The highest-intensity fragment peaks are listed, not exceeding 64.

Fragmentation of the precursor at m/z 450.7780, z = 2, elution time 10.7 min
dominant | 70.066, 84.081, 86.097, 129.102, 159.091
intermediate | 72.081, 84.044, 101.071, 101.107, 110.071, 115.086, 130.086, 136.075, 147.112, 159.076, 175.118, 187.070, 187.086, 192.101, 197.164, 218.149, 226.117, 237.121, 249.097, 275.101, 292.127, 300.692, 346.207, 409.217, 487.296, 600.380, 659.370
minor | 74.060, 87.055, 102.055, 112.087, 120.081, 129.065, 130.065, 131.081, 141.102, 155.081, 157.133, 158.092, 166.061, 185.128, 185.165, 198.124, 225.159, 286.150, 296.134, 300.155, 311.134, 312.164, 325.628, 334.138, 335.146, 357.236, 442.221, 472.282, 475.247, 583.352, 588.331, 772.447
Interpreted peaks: y1 +K = 147.11; y2 +A = 218.15; y4 +GA = 346.21; y5 +E = 475.25; y6 +L = 588.33; y7 +A = 659.37; y8 +L = 772.45; y1-H2O = 129.10; y1-NH3 = 130.09; b2-NH3 = 225.16; a1 = 101.11; int(LEG) = 300.16; immonium E-H2O = 84.04; immonium K-NH3 = 84.08; immonium L/I = 86.10; immonium E = 102.06
Interpretation: KLALEGAAK
Posterior probability: 99%
Monoisotopic mass: 899.5440 Da
Precursor mass error: -2.9 ppm
Share of listed intensity explained: 41%
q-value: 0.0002
From protein: histidine kinase (NITMOv2_0155, A0A0K2G6N8)
Residues: 178-186
Protein's organism: Nitrospira moscoviensis
Precursor neutral mass: 899.541 Da

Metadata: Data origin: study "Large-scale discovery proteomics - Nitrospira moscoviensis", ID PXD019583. Sample organism: Nitrospira moscoviensis. Recorded for this sample: run type: fraction series; strain: M-1; genome: NZ_CP011801.1; material: cells; medium: NOB mineral salts medium with nitrite; setting: membrane bioreactor, steady state; extract: soluble protein fraction, high pH reversed-phase fractionated; fraction: high pH fraction 2. Proteins were digested with trypsin. MS/MS acquired on Q Exactive.